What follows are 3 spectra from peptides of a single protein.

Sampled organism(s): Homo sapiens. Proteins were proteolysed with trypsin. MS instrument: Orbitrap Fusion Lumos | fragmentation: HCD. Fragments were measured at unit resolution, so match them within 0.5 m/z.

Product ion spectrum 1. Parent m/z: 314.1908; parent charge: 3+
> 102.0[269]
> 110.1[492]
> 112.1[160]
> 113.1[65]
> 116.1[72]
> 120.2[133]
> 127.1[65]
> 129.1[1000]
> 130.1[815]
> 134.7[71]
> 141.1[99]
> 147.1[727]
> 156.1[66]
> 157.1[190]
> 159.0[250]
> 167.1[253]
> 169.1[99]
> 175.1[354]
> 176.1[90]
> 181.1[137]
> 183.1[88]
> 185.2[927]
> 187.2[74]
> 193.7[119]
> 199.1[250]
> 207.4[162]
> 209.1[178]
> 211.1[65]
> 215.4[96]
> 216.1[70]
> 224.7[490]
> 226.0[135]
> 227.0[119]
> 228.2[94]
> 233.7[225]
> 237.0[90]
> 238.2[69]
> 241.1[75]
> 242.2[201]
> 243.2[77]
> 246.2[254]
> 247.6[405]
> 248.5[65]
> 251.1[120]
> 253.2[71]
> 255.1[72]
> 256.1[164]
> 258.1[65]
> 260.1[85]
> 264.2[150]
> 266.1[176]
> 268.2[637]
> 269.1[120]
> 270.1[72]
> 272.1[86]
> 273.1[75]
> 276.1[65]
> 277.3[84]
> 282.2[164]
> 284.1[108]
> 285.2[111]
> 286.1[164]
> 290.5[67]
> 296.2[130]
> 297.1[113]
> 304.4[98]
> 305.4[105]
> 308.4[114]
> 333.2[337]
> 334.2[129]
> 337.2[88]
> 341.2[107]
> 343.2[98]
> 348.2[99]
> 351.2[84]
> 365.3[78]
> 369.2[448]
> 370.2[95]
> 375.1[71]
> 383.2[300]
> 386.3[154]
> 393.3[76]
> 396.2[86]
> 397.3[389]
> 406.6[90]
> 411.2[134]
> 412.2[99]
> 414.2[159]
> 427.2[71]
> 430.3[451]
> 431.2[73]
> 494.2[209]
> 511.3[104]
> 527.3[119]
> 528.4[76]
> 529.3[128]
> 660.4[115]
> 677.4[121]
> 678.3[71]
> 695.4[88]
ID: KREPPSVK - 0.99
Peak labels:
  147.1 y1
  246.2 y2
  333.2 y3
  430.3 y4
  527.3 y5
  264.2 y5(2+)
  406.6 y7(2+)
  285.2 b2
  414.2 b3
  511.3 b4
  256.1 b4(2+)
  695.4 b6
  348.2 b6(2+)
  129.1 y1-18
  396.2 b3-18
  386.3 a3
  431.2 y4 iso1

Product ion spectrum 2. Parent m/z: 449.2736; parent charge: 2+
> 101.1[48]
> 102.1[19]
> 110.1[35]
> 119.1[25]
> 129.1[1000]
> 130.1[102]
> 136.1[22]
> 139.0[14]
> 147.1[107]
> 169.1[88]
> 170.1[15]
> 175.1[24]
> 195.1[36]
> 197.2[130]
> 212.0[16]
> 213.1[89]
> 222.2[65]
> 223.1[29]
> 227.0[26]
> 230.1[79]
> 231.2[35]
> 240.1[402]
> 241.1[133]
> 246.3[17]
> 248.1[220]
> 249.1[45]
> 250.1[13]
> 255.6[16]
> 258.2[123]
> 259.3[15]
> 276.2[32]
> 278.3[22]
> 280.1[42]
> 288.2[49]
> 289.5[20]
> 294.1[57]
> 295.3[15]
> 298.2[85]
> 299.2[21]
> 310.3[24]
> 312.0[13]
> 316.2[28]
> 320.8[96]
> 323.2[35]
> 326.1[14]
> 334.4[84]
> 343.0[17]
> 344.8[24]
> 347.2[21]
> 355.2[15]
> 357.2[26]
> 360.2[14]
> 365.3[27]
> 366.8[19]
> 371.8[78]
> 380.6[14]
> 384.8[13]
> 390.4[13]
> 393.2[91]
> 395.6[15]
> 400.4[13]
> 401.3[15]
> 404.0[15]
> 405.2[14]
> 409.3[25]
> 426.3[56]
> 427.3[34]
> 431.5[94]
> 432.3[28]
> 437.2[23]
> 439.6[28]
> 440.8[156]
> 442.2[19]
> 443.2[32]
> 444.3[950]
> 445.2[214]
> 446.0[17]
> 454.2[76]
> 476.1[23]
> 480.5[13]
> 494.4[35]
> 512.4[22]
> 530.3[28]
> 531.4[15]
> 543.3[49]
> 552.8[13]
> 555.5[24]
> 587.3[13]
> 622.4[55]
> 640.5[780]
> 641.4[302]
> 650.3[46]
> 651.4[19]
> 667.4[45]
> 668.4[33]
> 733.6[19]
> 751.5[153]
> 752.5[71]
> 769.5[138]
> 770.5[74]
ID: KEPVPVTK - 0.99
Peak labels:
  147.1 y1
  248.1 y2
  347.2 y3
  444.3 y4
  543.3 y5
  640.5 y6
  320.8 y6(2+)
  769.5 y7
  258.2 b2
  454.2 b4
  650.3 b6
  751.5 b7
  129.1 y1-18
  240.1 b2-18
  437.2 b4-17
  101.1 a1
  445.2 y4 iso1
  641.4 y6 iso1
  651.4 b6 iso1
  752.5 b7 iso1
  770.5 y7 iso1

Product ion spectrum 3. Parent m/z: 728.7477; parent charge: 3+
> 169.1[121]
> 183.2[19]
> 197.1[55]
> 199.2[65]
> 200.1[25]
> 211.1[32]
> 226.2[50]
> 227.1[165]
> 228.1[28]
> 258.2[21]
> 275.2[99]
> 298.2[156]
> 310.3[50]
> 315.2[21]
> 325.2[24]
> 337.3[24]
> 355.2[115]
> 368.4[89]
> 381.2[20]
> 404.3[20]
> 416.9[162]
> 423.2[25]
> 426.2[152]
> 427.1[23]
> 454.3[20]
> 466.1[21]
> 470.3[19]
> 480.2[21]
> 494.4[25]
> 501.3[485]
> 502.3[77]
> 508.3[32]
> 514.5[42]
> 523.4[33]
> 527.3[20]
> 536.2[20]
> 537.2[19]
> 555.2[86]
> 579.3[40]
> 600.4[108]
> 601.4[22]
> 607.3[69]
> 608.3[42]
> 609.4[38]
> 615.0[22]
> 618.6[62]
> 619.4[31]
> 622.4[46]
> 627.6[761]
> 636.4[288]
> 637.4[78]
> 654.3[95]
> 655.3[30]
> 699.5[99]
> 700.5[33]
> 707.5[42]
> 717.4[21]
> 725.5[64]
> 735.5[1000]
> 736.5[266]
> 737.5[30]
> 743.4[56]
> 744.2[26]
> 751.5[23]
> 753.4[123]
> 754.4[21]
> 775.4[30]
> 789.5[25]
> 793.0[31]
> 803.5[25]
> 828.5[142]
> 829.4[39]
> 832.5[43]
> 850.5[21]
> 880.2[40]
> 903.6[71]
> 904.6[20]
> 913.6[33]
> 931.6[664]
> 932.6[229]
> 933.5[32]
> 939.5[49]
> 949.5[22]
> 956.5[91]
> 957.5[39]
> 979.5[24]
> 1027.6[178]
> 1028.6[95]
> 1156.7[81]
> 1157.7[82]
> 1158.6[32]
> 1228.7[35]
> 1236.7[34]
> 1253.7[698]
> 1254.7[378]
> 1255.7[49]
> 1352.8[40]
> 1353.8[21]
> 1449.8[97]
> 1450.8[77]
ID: KPEAPIVPVPEAQEVVPEKK - 0.99
Peak labels:
  275.2 y2
  404.3 y3
  501.3 y4
  600.4 y5
  699.5 y6
  828.5 y7
  956.5 y8
  1027.6 y9
  1156.7 y10
  1253.7 y11
  627.6 y11(2+)
  1352.8 y12
  1449.8 y13
  725.5 y13(2+)
  880.2 y16(2+)
  226.2 b2
  355.2 b3
  426.2 b4
  523.4 b5
  636.4 b6
  735.5 b7
  368.4 b7(2+)
  832.5 b8
  416.9 b8(2+)
  931.6 b9
  1157.7 b11
  1228.7 b12
  615.0 b12(2+)
  743.4 b14(2+)
  793.0 b15(2+)
  258.2 y2-17
  939.5 y8-17
  1236.7 y11-17
  337.3 b3-18
  717.4 b7-18
  913.6 b9-18
  903.6 a9
  427.1 b4 iso1
  502.3 y4 iso1
  601.4 y5 iso1
  637.4 b6 iso1
  700.5 y6 iso1
  736.5 b7 iso1
  829.4 y7 iso1
  932.6 b9 iso1
  957.5 y8 iso1
  1158.6 b11 iso1
  1254.7 y11 iso1
  1353.8 y12 iso1
  1450.8 y13 iso1

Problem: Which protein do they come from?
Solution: Isoform 12 of Titin (TTN, Q8WZ42-12).